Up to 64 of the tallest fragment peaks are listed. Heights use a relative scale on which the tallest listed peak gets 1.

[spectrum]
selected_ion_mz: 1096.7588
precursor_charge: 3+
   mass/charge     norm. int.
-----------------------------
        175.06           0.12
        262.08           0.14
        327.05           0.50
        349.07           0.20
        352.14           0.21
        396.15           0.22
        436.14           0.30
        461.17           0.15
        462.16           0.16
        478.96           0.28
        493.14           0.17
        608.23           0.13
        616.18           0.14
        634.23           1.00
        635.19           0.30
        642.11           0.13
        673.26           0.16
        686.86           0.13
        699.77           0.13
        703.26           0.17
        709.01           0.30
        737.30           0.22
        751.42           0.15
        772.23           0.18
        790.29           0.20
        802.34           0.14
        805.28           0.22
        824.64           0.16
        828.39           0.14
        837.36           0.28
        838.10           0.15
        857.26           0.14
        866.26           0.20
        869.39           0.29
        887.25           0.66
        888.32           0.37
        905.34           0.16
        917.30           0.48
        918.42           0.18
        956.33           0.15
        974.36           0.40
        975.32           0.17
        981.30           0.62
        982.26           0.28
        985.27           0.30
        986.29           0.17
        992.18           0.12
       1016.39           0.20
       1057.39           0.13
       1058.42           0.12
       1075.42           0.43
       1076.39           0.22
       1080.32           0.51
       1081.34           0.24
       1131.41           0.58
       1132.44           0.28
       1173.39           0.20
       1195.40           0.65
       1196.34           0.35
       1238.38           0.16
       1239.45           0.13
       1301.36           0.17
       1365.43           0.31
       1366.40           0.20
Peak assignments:
175.06 → y1
262.08 → y2
349.07 → y3
352.14 → y7-H3PO4²⁺
436.14 → y4
461.17 → b3
493.14 → y9²⁺
608.23 → b4
616.18 → y6-H2O
634.23 → y6
635.19 → y6+i
703.26 → y7-H3PO4
737.30 → b5
790.29 → y8-H3PO4
866.26 → b6
887.25 → y9-H3PO4
974.36 → y10-H3PO4
975.32 → y10-H3PO4+i
981.30 → b7
982.26 → b7+i
985.27 → y9
986.29 → y9+i
1075.42 → y11-H3PO4
1076.39 → y11-H3PO4+i
1080.32 → b8
1081.34 → b8+i
1173.39 → y11
1195.40 → b9
1196.34 → b9+i
1365.43 → b11-H3PO4 or y25-H3PO4²⁺
Interpretation: [+229.1629]-SGSM[+15.9949]EEDVDTS[+79.9663]PGGDYYTSPSS[+79.9663]PTSSSR, 0.85; or [+229.1629]-SGSM[+15.9949]EEDVDT[+79.9663]SPGGDYYTSPSS[+79.9663]PTSSSR, 0.05
The peaks do not settle the modification site.
Chemical formula: C124[13C]4H197N32[15N]O62P2S; Error: -1.0 ppm; Protein: Nuclear factor 1 C-type (NFIC, P08651); Position in protein: 284-311; Order not fixed by the main ion series: S1-S3, T10-Y17, T18-S19, P20-S22, P23-T24

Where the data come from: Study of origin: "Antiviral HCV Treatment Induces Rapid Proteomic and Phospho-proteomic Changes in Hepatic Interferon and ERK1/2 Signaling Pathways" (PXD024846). Biological source: Homo sapiens. Which instrument? Orbitrap Fusion. The fragment scans are low resolution (about ±0.5 m/z).